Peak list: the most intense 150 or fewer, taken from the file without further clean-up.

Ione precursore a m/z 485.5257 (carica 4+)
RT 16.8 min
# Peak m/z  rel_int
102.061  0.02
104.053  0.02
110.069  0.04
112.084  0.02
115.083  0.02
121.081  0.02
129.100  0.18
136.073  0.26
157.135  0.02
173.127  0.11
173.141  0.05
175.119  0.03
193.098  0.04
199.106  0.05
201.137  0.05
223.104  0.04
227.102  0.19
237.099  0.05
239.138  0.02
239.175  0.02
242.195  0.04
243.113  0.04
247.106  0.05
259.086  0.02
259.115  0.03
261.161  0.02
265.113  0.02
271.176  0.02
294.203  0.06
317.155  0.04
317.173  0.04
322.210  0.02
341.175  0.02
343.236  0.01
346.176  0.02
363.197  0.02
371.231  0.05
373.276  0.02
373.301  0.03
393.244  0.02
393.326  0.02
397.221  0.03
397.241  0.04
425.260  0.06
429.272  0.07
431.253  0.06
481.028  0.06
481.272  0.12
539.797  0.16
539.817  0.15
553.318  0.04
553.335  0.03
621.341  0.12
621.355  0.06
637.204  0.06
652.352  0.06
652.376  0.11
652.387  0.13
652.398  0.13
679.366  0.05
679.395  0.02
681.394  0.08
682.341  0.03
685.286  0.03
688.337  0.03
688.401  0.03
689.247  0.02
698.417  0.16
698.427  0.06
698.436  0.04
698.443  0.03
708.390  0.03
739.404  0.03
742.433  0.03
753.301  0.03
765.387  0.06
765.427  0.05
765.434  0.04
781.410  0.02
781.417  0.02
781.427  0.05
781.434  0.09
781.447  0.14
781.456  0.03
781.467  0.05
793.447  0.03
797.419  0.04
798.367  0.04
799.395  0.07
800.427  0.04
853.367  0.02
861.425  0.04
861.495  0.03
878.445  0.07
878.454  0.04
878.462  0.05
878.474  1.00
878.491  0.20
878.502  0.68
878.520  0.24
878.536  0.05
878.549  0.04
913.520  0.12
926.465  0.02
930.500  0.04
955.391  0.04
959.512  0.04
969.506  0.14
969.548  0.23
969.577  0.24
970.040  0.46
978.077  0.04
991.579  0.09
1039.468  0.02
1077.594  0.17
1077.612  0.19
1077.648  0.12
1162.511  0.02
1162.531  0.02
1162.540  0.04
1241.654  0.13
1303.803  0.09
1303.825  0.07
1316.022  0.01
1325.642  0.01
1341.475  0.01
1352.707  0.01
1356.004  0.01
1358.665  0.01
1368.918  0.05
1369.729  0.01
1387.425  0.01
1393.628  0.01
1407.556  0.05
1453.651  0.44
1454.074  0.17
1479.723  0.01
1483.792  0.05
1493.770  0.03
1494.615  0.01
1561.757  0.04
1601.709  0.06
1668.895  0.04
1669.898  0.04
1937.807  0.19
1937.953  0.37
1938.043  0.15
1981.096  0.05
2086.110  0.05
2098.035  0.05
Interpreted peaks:
425.260	y3
652.387	y5
781.434	y6
878.491	y7
991.579	y8
539.797	y9^2+
1241.654	y10
621.341	y10^2+
1369.729	y11
1483.792	y12
913.520	y15^2+
343.236	b3
698.417	b6
861.495	b7
431.253	b7^2+
271.176	y2-NH3
1352.707	y11-NH3
553.335	b5-NH3
681.394	b6-NH3
930.500	b8-H2O
481.028	precursor-H2O^4+
481.272	precursor-NH3^4+
110.069	imm H
136.073	imm Y
Leading candidate: LKTLNQYSIPEINHRL 0.99
PTMs: none | Chemical formula: C87H143N25O25 | Backbone bonds with an ion: 11 of 15 | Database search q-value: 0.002 | From protein: Carbohydrate sulfotransferase 11 (CHST11, Q9NPF2) | Position in protein: 161-176 | Precursor neutral mass: 1938.074 Da | Order taken from the database: K2-T3, I12-N13, H14-L16

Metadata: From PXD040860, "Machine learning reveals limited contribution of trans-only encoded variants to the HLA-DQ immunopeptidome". Material from Homo sapiens was analysed. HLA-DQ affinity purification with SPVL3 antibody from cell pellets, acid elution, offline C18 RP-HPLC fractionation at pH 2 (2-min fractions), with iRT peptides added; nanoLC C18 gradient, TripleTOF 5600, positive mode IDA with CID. Recorded for this sample: run type: fraction series; strain: IHW09004; material: HLA-homozygous B lymphoblastoid cells; medium: RPMI with 15% fetal bovine serum and sodium pyruvate; extract: HLA-DQ-bound peptides (SPVL3 antibody affinity eluate); fraction: RP-HPLC fraction 21. The peptides went into the measurement without being digested by a protease. Source instrument: TripleTOF 5600.